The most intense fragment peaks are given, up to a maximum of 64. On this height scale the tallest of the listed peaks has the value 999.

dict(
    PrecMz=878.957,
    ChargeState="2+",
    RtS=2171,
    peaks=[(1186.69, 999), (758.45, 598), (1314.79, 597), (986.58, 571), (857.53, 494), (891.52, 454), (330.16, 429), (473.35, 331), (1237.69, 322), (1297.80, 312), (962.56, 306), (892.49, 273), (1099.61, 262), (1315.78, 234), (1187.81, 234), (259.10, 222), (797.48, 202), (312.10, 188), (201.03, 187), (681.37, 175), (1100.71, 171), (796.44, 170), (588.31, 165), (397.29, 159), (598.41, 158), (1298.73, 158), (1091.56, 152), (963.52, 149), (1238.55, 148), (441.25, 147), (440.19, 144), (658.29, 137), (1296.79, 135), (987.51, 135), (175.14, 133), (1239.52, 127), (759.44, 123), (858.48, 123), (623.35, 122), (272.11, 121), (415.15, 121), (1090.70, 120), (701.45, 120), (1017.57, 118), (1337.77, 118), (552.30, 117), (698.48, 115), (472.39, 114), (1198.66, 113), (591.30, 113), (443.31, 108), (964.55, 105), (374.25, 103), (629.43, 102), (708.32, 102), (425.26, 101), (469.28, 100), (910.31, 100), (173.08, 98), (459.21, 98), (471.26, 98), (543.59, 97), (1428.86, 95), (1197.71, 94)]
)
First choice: EEAIQSLEVGIDVAQR (secure)
Modifications: none
Elemental formula: C74H125N21O28
Share of listed intensity explained: 51%
Backbone bonds with an ion: 13 of 15
Precursor neutral mass: 1755.899 Da
Ions assigned:
- 1186.69: y11
- 758.45: y7
- 1314.79: y12
- 986.58: y9
- 857.53: y8
- 330.16: b3
- 473.35: y4
- 1099.61: y10
- 1315.78: y12 iso1
- 1187.81: y11 iso1
- 259.10: b2
- 312.10: b3-H2O
- 1100.71: y10 iso1
- 588.31: y5
- 658.29: b6
- 987.51: y9 iso1
- 175.14: y1
- 759.44: y7 iso1
- 858.48: y8 iso1
- 701.45: y6
- 443.31: b4
- 374.25: y3
- 425.26: b4-H2O

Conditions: Experimental condition: organism: enrichment culture (Acetobacterium wieringae and Comamonas sp.); material: cells; medium: H2/bicarbonate minimal medium; treatment: no isoprene; time: 10 days. Enzyme: trypsin. Setup: Orbitrap Fusion Lumos, HCD. Low-resolution MS/MS; allow 0.5 m/z on fragment masses.